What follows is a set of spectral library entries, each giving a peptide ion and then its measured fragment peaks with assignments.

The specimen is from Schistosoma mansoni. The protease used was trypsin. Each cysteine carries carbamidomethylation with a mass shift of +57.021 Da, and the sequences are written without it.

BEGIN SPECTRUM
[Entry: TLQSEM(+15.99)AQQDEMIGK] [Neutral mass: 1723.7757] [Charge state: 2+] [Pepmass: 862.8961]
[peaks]
129.102,32 = y1-H2O
130.087,11 = y1-NH3
136.076,7
147.113,16 = y1
186.124,16 = y2-H2O
187.144,100 = a2
198.087,8 = internal-QS-H2O
204.134,94 = y2
215.139,27 = b2
216.098,9 = internal-QS
242.150,5 = internal-LQ
317.218,32 = y3
321.178,12
327.131,6
343.199,12 = b3
372.154,12 = internal-QQD
373.136,7 = internal-QDE
395.358,8
443.192,23
448.259,26 = y4
475.150,11
492.175,5 = internal-QSEM(+15.99)
504.175,6 = internal-QDEM
543.263,6
577.303,19 = y5
692.329,22 = y6
803.362,16 = y7-NH3
820.386,18 = y7
931.426,16 = y8-NH3
948.444,18 = y8
1019.479,50 = y9
1102.517,16 = y10-CH4SO
1166.517,13 = y10
1213.547,5
1231.551,9
1318.593,26 = y12-CH4SO
1382.593,37 = y12
1429.611,5
1581.307,12
1581.554,16
END SPECTRUM
Probability correct: 99%